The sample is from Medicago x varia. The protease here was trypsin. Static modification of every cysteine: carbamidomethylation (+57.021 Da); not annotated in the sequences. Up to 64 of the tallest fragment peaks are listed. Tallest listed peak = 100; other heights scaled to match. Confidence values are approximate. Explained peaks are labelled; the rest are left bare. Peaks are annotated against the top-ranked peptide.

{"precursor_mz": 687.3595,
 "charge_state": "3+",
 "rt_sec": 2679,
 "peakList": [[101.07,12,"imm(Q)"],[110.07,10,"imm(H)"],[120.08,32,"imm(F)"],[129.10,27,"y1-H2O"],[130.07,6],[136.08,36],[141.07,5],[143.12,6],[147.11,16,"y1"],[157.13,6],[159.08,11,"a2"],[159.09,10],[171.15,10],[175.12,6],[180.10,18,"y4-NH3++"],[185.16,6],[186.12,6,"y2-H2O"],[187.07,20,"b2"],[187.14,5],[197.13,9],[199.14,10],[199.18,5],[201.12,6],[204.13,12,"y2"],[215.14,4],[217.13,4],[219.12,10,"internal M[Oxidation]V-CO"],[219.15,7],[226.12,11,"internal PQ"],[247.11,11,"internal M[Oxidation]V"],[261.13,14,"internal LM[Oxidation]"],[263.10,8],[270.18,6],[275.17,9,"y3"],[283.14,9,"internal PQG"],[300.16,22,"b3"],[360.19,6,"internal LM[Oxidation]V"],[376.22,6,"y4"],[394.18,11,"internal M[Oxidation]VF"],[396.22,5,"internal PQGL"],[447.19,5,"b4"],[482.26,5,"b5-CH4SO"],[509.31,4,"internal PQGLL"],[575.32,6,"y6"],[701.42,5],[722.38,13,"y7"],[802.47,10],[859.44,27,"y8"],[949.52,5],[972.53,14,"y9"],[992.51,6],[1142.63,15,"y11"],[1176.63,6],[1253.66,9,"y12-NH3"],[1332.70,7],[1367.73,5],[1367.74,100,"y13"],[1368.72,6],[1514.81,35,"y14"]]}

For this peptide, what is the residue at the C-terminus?
Lysine, i.e. K.

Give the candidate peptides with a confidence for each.
GELM[Oxidation]VFPQGLLHFQATAGK
Confidence: 0.99

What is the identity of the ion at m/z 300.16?
What appears at m/z 300.16 is b3, namely the first 3 residues (GEL), charge 1+.

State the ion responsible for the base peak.
The peak at m/z 1367.74 belongs to y13, i.e. the last 13 residues (PQGLLHFQATAGK), charge 1+.